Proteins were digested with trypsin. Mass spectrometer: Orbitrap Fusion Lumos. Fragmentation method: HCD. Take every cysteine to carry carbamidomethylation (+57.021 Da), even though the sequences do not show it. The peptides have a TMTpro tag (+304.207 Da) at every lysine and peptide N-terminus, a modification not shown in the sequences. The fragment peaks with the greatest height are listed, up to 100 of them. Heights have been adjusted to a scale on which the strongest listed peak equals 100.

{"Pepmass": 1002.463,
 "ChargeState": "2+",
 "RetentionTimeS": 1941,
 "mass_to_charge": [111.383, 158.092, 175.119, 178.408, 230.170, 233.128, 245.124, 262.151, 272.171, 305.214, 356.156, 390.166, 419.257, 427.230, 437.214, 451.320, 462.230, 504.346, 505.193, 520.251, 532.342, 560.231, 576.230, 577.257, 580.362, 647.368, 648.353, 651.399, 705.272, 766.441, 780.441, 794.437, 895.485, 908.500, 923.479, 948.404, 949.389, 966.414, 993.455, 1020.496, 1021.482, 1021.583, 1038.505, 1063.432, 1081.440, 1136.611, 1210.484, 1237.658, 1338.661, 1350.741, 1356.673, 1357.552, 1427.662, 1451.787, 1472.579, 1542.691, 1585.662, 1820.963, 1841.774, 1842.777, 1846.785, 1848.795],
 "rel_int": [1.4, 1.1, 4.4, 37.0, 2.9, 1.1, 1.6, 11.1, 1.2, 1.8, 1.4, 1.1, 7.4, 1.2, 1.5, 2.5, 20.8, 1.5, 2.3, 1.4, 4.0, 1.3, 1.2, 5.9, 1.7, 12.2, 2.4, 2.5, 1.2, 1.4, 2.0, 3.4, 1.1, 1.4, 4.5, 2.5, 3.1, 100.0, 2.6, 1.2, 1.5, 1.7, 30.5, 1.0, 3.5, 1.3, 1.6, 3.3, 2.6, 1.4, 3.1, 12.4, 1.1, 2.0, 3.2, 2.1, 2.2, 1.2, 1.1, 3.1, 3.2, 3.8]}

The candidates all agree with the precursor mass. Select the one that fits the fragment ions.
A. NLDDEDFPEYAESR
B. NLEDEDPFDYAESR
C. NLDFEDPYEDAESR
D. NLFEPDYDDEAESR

Final answer: C, NLDFEDPYEDAESR.

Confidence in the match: 99%
Assignments: 158.092 = y(1)-NH3, 175.119 = y(1), 245.124 = y(2)-NH3, 262.151 = y(2), 305.214 = cleaved tag, 390.166 = int. PYE, 419.257 = b(1), 462.230 = y(4), 504.346 = a(2), 505.193 = int. EDPY, 532.342 = b(2), 560.231 = y(5)-NH3, 576.230 = int. PYEDA, 577.257 = y(5), 647.368 = b(3), 705.272 = int. PYEDAE, 766.441 = a(4), 794.437 = b(4), 895.485 = a(5), 923.479 = b(5), 948.404 = y(8)-H2O, 949.389 = y(8)-NH3, 966.414 = y(8), 993.455 = p-H2O^2, 1020.496 = b(6)-H2O, 1021.482 = b(6)-NH3, 1038.505 = b(6), 1063.432 = y(9)-H2O, 1081.440 = y(9), 1210.484 = y(10), 1357.552 = y(11), 1427.662 = b(9), 1472.579 = y(12), 1542.691 = b(10), 1585.662 = y(13)